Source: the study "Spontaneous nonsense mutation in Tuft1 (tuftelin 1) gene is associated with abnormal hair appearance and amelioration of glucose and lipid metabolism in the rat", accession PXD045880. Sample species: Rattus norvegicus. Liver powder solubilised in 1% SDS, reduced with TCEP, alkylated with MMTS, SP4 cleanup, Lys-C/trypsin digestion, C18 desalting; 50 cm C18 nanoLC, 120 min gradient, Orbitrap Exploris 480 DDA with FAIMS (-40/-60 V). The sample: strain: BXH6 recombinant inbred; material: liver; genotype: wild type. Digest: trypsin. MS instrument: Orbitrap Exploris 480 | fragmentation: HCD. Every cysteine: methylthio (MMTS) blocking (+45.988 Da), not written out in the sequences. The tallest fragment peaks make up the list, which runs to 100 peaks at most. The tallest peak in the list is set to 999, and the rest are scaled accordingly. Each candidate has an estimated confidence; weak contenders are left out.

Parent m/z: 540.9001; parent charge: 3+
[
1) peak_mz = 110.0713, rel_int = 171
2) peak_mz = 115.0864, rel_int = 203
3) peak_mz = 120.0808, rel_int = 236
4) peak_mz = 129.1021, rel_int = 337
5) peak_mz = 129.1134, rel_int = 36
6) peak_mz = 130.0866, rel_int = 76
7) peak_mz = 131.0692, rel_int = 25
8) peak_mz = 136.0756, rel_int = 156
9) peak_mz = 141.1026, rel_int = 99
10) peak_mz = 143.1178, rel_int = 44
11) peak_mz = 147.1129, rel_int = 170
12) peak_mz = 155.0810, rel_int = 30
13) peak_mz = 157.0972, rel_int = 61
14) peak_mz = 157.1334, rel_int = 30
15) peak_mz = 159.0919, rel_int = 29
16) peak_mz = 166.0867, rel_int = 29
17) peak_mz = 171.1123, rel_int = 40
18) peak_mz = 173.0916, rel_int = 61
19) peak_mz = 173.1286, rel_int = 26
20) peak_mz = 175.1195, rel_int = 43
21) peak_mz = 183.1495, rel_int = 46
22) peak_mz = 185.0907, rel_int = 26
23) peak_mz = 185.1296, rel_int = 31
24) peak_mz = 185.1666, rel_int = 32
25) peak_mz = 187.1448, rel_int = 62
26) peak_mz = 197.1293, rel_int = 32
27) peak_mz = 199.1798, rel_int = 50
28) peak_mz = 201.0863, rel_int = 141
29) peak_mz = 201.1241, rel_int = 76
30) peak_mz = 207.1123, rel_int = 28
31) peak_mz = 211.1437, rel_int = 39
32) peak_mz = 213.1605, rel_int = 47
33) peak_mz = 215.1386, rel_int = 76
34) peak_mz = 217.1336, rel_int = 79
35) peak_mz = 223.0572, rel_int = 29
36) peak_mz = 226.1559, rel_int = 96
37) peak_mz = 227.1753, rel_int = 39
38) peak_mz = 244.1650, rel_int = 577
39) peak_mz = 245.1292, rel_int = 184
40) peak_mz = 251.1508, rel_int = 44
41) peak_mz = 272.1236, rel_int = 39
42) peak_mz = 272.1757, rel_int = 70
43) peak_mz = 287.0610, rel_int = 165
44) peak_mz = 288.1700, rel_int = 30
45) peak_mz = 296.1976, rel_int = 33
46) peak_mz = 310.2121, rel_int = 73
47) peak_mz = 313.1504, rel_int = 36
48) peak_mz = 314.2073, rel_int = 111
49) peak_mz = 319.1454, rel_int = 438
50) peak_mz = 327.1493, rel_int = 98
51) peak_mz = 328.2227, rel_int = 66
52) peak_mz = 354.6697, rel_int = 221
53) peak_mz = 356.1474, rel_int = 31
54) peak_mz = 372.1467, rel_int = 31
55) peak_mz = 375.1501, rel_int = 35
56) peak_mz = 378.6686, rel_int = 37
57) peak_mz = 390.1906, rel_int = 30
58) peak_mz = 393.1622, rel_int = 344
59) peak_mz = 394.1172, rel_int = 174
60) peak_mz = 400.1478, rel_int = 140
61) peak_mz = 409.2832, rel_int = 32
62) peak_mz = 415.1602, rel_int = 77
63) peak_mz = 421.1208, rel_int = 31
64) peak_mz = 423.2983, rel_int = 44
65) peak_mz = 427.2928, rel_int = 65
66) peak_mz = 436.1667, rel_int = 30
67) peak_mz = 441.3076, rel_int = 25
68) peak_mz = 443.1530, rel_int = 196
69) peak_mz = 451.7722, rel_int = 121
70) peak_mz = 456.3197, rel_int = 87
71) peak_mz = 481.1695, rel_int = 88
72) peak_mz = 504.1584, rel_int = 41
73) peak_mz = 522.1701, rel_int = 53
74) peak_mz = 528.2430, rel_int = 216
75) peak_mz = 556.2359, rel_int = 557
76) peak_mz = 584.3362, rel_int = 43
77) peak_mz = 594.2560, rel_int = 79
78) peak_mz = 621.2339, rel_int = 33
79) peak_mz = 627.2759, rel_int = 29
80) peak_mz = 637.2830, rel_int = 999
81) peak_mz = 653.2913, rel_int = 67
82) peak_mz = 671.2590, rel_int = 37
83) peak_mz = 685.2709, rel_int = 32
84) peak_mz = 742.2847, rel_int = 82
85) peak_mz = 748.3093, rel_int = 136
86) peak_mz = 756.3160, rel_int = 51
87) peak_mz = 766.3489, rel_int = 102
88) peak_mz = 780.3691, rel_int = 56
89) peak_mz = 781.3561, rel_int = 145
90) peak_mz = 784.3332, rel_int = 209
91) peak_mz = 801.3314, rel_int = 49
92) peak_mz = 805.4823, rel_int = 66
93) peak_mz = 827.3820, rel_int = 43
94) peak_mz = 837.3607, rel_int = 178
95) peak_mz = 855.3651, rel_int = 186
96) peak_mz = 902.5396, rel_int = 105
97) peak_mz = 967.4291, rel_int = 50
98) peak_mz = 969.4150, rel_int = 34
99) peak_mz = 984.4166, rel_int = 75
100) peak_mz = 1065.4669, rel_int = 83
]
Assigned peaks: immonium H (110.0713) | immonium F (120.0808) | a2 (129.1021) | y1-NH3 (130.0866) | y1 (147.1129) | b2 (157.0972) | internal-AE-CO (173.0916) | internal-IP-CO (183.1495) | internal-AE (201.0863) | internal-IP (211.1437) | internal-PF-CO (217.1336) | y2-H2O (226.1559) | y2 (244.1650) | internal-PF (245.1292) | internal-HI (251.1508) | internal-CH (287.0610) | y5++ (319.1454) | b6++ (327.1493) | y6-NH3++ (375.1501) | y3 (393.1622) | internal-CHI (400.1478) | a4 (415.1602) | b4 (443.1530) | a5 (528.2430) | b5 (556.2359) | y5 (637.2830) | b6 (653.2913) | y6-H2O (748.3093) | b7 (784.3332) | y7 (837.3607) | b8 (855.3651) | b9 (984.4166) | y9 (1065.4669)
Top candidate: GVCHIPMAEPFCPK
Chance of being right: 0.99
Modifications: only the fixed ones
Formula: C70H109N17O17S5
Calculated monoisotopic mass: 1619.6791 Da
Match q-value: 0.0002
Neutral mass: 1619.678 Da